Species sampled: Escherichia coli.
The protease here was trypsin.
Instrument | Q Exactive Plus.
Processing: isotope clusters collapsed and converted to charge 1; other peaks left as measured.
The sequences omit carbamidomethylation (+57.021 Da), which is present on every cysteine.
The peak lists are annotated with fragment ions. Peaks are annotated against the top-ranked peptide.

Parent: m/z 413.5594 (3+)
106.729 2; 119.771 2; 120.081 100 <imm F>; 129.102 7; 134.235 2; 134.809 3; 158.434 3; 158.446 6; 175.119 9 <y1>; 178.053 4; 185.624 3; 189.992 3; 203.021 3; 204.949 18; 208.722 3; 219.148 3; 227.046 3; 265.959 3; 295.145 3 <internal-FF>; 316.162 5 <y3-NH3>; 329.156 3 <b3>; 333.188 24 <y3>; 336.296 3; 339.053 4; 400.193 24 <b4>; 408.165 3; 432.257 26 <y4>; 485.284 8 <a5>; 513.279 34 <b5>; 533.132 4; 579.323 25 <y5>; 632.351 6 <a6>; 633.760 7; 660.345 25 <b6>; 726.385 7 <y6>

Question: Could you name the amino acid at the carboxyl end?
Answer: R (arginine).

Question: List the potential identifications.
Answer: RGDAIFFVTGR - 99%

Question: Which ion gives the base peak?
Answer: m/z 120.081: imm F, the immonium ion of phenylalanine.

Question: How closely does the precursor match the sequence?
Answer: Taking 413.5595 as the calculated m/z, the error equals -0.3 ppm.

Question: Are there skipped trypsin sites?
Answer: Yes; the enzyme missed 1, after R1.

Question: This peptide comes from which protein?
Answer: Class B acid phosphatase (aphA, P0AE22), residues 129 to 139.